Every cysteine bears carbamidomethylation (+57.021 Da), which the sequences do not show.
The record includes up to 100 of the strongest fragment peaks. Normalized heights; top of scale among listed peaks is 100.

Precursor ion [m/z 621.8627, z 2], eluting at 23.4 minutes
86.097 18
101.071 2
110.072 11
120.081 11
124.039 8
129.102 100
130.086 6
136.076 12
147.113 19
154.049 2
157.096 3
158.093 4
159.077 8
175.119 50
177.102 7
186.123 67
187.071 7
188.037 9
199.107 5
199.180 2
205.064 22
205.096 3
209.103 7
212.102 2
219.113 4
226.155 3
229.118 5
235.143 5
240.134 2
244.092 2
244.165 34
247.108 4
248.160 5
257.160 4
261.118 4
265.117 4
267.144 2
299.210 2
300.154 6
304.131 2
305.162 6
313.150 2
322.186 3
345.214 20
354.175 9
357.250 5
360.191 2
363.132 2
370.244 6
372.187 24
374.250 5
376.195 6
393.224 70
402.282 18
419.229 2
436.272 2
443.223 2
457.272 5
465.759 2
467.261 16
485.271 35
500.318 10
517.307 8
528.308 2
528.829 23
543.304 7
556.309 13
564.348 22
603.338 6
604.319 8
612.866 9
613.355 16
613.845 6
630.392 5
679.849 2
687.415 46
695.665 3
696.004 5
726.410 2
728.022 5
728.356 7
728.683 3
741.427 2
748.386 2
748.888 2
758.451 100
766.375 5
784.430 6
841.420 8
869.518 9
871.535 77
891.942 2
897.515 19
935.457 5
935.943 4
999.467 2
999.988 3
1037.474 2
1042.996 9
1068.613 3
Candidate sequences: {"DAGKIAGLDVKR": 0.99}
Molecular formula: C53H95N17O17 | Calculated monoisotopic mass: 1241.7092 Da | Precursor mass error: +1.3 ppm | Matched intensity: 50% | Cleavages seen: 10 of 11 | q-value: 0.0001 | Neutral mass: 1241.711 Da | Order not fixed by the main ion series: V10-K11
Matched peaks: 86.097 (L/I immonium) | 158.093 (y1-NH3+) | 159.077 (a2+) | 175.119 (y1+) | 186.123 (internal GK) | 187.071 (b2+) | 229.118 (internal LD) | 244.092 (b3+) | 257.160 (internal AGK) | 299.210 (internal GKI) | 354.175 (b4-H2O+) | 370.244 (internal AGKI) | 372.187 (b4+) | 402.282 (y3+) | 436.272 (y8++) | 467.261 (b5-H2O+) | 485.271 (b5+) | 500.318 (y9++) | 517.307 (y4+) | 528.829 (y10++) | 556.309 (b6+) | 564.348 (y11++) | 630.392 (y5+) | 687.415 (y6+) | 726.410 (b8+) | 741.427 (y7-NH3+) | 758.451 (y7+) | 871.535 (y8+) | 1068.613 (b11+)

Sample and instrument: Protein digestion was performed with trypsin.